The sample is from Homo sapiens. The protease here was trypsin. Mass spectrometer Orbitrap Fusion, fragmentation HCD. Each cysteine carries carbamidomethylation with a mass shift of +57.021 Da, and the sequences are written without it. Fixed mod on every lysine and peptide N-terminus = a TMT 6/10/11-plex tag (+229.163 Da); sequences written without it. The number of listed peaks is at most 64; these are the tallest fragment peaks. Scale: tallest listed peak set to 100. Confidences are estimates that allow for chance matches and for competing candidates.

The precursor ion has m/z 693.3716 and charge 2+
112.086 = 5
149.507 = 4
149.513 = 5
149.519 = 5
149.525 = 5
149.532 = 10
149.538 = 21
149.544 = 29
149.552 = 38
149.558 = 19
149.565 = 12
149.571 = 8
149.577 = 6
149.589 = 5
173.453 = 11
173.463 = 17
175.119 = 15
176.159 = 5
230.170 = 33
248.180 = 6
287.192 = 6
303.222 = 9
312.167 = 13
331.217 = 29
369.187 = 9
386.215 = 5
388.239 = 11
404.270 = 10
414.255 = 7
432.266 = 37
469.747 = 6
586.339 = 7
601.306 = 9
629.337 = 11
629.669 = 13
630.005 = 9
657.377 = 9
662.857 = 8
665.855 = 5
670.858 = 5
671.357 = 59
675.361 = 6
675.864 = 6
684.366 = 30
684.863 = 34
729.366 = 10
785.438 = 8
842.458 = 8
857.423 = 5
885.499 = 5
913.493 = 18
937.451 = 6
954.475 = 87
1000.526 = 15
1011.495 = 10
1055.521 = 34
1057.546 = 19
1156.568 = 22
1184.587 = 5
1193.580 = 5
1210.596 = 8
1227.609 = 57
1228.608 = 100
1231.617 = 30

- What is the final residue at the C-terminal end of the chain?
  Arginine, written R.

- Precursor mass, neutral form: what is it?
  In daltons, 1384.729, from (m/z − 1.00728) × 2.

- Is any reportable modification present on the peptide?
  No reportable modification.

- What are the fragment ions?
  m/z 112.09: imm. R-NH3
m/z 175.12: y_1
m/z 230.17: tag ion
m/z 303.22: a_1
m/z 312.17: y_3-NH3
m/z 331.22: b_1
m/z 369.19: y_4-NH3
m/z 386.22: y_4
m/z 404.27: a_2
m/z 414.26: b_2-H2O
m/z 432.27: b_2
m/z 601.31: y_7
m/z 657.38: b_4
m/z 684.37: prec-H2O++
m/z 684.86: prec-NH3++
m/z 729.37: y_8
m/z 785.44: b_5
m/z 842.46: b_6
m/z 857.42: y_9
m/z 885.50: a_7
m/z 913.49: b_7
m/z 937.45: y_10-NH3
m/z 954.48: y_10
m/z 1000.53: b_8
m/z 1055.52: y_11
m/z 1057.55: b_9

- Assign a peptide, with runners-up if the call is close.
  TTPQQGASGPGR
How sure: 99%